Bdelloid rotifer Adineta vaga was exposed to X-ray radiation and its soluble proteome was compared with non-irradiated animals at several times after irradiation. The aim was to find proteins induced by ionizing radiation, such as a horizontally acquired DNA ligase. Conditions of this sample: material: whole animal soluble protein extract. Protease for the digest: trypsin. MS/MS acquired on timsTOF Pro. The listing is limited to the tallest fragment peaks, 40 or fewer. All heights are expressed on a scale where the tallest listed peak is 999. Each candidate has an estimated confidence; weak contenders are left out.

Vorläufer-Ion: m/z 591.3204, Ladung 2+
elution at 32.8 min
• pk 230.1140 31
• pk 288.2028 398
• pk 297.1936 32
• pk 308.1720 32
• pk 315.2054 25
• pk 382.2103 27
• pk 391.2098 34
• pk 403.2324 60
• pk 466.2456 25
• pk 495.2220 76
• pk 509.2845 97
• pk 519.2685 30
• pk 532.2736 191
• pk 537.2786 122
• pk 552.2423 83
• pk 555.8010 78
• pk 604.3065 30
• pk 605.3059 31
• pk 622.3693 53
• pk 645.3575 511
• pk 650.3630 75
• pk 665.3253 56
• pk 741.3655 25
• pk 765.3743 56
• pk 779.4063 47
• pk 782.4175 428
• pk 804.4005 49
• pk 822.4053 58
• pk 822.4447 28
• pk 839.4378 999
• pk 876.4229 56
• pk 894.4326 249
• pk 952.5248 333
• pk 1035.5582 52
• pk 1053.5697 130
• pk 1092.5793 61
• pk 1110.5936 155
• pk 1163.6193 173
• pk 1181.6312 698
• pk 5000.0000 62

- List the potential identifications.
  AGTLGHLEDLR
Reliability: 0.99

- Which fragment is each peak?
  288.20 → y2
403.23 → y3
532.27 → y4
645.36 → y5
782.42 → y6
839.44 → y7
952.52 → y8
1053.57 → y9
1110.59 → y10
555.80 → y10^2
230.11 → b3
537.28 → b6
650.36 → b7
779.41 → b8
894.43 → b9
822.41 → y7-NH3
1035.56 → y9-H2O
1092.58 → y10-H2O
382.21 → b5-H2O
519.27 → b6-H2O
876.42 → b9-H2O
509.28 → a6
622.37 → a7
1181.63 → p
308.17 → internal LGH
495.22 → internal HLED

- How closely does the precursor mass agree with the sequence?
  The deviation from the calculated m/z of 591.3173 is +5.3 ppm.

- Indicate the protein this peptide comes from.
  Myosin heavy chain (EDS130_LOCUS32064, A0A815FLX4, Adineta ricciae), residues 766 to 776; it is shared, with other genes numbering 9.

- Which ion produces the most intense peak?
  Assignment for m/z 839.4378: y7, i.e. the last 7 residues (GHLEDLR), charge 1+.

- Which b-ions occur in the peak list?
  b3, b6, b7, b8 and b9.